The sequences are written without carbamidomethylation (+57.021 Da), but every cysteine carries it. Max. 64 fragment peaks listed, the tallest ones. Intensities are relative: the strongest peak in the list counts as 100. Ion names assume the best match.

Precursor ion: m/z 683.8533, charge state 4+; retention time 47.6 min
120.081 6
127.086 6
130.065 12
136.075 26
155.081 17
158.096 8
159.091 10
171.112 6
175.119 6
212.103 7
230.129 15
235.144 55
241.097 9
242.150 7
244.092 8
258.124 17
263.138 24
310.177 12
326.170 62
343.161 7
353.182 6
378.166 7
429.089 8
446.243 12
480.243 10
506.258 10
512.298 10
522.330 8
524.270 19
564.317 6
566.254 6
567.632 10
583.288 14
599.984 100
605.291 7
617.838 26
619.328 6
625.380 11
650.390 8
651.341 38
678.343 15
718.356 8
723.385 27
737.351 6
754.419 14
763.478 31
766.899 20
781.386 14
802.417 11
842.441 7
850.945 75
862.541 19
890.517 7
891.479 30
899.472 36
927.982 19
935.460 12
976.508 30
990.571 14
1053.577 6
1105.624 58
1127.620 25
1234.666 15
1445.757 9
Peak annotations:
120.081: imm(F)
127.086: internal PG-CO
155.081: internal PG
159.091: imm(W)
175.119: y1
212.103: internal PN
230.129: a2
258.124: b2
326.170: internal PLD
353.182: internal PTPG
446.243: y7^2
512.298: y4
524.270: internal PLDPT
567.632: y15^3
583.288: b5
599.984: y16^3
617.838: y10^2
625.380: y5
651.341: y18^3
723.385: y12^2
754.419: y6
766.899: y13^2
781.386: b7
802.417: y14^2
850.945: y15^2
891.479: y7
899.472: y16^2
927.982: y17^2
935.460: b9
976.508: y18^2
1234.666: y10
1445.757: y12
Matches:
1. WAPLDPTPGPPASPNPFVHELHLSR (confident, 99%)
Molecular formula: C127H186N34O34
Calculated monoisotopic mass: 2731.3871 Da
Backbone bonds with an ion: 15 of 24
From protein: Lysophospholipid acyltransferase LPCAT4 (LPCAT4, Q643R3)
Taxon: Homo sapiens
Precursor neutral mass: 2731.384 Da
Order taken from the database: W1-A2, P3-D5, P6-T7, P14-N15, P16-V18, H22-S24

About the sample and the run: The analysed material came from Homo sapiens. MS2 fragmentation method: HCD.